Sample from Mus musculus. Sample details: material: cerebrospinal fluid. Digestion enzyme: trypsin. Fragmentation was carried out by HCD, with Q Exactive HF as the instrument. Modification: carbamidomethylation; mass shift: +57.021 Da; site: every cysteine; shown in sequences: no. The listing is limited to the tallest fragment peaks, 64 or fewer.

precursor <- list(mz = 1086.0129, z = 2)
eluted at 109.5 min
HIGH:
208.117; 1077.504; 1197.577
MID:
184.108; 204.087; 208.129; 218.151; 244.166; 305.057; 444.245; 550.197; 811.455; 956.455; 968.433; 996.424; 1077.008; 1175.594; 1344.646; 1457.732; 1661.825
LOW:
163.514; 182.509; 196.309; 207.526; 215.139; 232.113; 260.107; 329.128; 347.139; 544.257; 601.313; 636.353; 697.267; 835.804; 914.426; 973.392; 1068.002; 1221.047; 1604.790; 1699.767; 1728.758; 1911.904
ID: unknown
Neutral mass: 2170.011 Da